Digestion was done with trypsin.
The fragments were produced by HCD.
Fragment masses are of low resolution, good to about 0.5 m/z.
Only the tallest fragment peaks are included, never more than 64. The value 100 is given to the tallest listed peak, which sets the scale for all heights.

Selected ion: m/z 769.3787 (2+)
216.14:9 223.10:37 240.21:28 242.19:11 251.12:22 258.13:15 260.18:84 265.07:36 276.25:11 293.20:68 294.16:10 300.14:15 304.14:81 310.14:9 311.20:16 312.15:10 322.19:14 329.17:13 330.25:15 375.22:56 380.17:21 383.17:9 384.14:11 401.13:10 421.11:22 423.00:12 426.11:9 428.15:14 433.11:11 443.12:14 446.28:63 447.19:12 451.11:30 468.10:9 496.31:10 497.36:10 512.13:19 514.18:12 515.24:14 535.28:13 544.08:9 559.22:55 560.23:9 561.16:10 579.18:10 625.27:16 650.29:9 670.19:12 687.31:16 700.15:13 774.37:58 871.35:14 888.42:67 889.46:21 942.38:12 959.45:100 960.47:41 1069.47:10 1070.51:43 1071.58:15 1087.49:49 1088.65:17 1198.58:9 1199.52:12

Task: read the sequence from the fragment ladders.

The precursor, m/z 769.3787 with charge state 2+, has neutral mass 1536.743 Da.

With water plus a proton (19.018) as the starting point, the y ladder from the C-terminus reads:
y2 260.18: +241.16 = a gap that may be K/Q + L/I (this step gives no order)
y3 375.22: +115.04 = D
y4 446.28: +71.06 = A
y5 559.22: +112.94 = L/I
y6 687.31: +128.09 = K/Q
y7 774.37: +87.06 = S
y8 888.42: +114.05 = N
y9 959.45: +71.03 = A
y10 1087.49: +128.04 = K/Q
Step from the final y ion to the whole peptide (MH+): 450.26 = residues not identified by this step

b series read N-terminus first; origin at a proton (1.007):
b? 322.19: +321.18 = residues not identified by this step
b? 451.11: +128.92 = E
b? 579.18: +128.07 = K/Q
b? 650.29: +71.11 = A

Sequence with mass gaps: [gap 321.18]E(K/Q)ANS(K/Q)LAD[gap 241.16]. I and L are not distinguished.

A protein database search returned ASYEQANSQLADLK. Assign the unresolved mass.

321.18: ASY, 321.132 by calculation
241.16: LK, 241.179 by calculation
The peptide's calculated mass is 1536.742 Da.

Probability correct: 99%
Fragment ions: y9 959.45, y2 260.18, b3-H2O 304.14, y8 888.42, y4 446.28, y7 774.37, y3 375.22, y5 559.22, y10 1087.49, y10-NH3 1070.51, y9 M+1 960.47, b4 451.11, y8 M+1 889.46, y10 M+1 1088.65, y6 687.31, y10-NH3 M+1 1071.58, b3 322.19, y4-H2O 428.15, y8-NH3 871.35, y11-NH3 1199.52, y9-NH3 942.38, y4 M+1 447.19, y2-H2O 242.19, b4-H2O 433.11, y10-H2O 1069.47, b5 579.18, b5-H2O 561.16, y11-H2O 1198.58, b6 650.29, y5 M+1 560.23